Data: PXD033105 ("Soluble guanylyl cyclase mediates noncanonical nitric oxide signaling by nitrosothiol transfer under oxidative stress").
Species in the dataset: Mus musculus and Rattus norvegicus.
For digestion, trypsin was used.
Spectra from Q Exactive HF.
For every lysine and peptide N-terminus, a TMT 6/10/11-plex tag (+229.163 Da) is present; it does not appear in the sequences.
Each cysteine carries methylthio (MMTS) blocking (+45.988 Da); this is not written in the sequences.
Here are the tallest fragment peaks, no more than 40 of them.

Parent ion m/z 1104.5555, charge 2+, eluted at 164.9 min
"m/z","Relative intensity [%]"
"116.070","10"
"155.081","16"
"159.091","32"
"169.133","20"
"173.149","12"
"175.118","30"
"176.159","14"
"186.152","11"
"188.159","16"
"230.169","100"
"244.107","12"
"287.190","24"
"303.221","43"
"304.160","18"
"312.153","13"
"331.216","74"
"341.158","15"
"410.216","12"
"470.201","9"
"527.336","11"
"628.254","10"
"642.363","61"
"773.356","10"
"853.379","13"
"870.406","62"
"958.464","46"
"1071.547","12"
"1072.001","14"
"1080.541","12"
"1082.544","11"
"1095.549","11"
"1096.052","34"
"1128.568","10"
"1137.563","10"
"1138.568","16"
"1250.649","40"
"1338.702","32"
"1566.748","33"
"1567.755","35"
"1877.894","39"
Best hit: TPVDSNDLGPLPPGWEER
P(correct): 99%
Not ruled out: none in contention
Elemental formula: C95[13C]4H151N24[15N]O32; Calculated monoisotopic mass: 2207.1062 Da; Explained intensity: 81%
Peak annotations:
155.08 → GP internal
159.09 → immonium W
175.12 → y1
230.17 → tag ion
244.11 → GW internal
303.22 → a1
304.16 → y2
312.15 → PVD internal
331.22 → b1
341.16 → PGW internal
470.20 → PGWE internal
527.34 → b3
628.25 → PVDSND internal
642.36 → b4
773.36 → y6
853.38 → y7-NH3
870.41 → y7
958.46 → b7
1071.55 → b8
1080.54 → y9
1095.55 → precursor-H2O++
1128.57 → b9
1137.56 → y10
1250.65 → y11
1338.70 → b11
1566.75 → y14
1567.76 → y14 isotope
1877.89 → y17